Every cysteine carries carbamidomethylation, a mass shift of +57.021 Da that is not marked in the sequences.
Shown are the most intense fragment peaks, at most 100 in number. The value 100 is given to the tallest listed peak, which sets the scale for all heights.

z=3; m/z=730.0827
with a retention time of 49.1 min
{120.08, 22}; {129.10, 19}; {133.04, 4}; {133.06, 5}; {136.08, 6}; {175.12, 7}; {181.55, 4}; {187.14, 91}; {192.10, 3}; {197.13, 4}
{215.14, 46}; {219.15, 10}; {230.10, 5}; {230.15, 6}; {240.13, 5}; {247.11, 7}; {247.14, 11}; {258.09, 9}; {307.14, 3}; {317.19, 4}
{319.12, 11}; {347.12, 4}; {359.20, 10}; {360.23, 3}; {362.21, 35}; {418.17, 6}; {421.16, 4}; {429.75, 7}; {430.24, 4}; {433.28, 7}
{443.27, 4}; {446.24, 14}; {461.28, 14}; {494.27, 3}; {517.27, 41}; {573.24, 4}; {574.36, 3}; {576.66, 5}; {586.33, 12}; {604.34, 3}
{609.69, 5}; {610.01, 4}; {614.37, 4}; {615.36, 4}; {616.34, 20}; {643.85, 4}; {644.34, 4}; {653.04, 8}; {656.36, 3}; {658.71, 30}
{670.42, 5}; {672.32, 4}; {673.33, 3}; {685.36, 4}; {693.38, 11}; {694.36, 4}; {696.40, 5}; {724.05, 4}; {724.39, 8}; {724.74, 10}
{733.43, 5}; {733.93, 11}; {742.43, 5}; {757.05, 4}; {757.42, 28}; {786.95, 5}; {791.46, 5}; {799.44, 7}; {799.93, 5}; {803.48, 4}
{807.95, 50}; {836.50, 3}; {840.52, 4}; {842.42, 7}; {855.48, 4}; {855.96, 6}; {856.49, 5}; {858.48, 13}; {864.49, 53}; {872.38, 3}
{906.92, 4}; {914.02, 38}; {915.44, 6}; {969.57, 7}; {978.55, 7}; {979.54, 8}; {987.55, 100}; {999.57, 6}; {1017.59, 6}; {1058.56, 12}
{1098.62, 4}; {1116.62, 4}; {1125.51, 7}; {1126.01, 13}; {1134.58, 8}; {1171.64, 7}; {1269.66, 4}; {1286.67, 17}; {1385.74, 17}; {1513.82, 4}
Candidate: TIFVLTKVDLAEKNVASPSR
Certainty: 0.99
PTMs: none | Precursor error: -0.0 ppm | Explained intensity: 71% | Bonds covered: 17 of 19 | From protein: Dynamin-like GTPase OPA1, mitochondrial (OPA1, O60313) | Species: Homo sapiens
Explained peaks: 175.12: y1 | 359.20: y3 | 446.24: y4 | 517.27: y5 | 616.34: y6 | 858.48: y8 | 429.75: y8^2 | 494.27: y9^2 | 1058.56: y10 | 1171.64: y11 | 586.33: y11^2 | 1286.67: y12 | 643.85: y12^2 | 1385.74: y13 | 693.38: y13^2 | 1513.82: y14 | 757.42: y14^2 | 807.95: y15^2 | 864.49: y16^2 | 914.02: y17^2 | 609.69: y17^3 | 987.55: y18^2 | 658.71: y18^3 | 696.40: y19^3 | 215.14: b2 | 362.21: b3 | 461.28: b4 | 574.36: b5 | 1017.59: b9 | 786.95: b14^2 | 1269.66: y12-NH3 | 855.48: y16-H2O^2 | 855.96: y16-NH3^2 | 978.55: y18-H2O^2 | 197.13: b2-H2O | 443.27: b4-H2O | 187.14: a2 | 433.28: a4 | 219.15: FV-CO internal | 230.15: TK internal | 247.14: FV internal | 360.23: IFV internal | 120.08: F immonium

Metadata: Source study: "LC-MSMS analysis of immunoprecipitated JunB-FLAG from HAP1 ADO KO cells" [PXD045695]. The sample material stems from Homo sapiens. Experimental condition: strain: HAP1; material: cells; genotype: ADO knockout, transfected with JUNB-FLAG plasmid; health: chronic myelogenous leukemia derived cell line; treatment: non-targeting control siRNA; dose: 25 nM siRNA; medium: IMDM; extract: JUNB-FLAG immunoprecipitation (Flag-Trap), Arg-C digest. Fragmentation: HCD; instrument: Orbitrap Eclipse.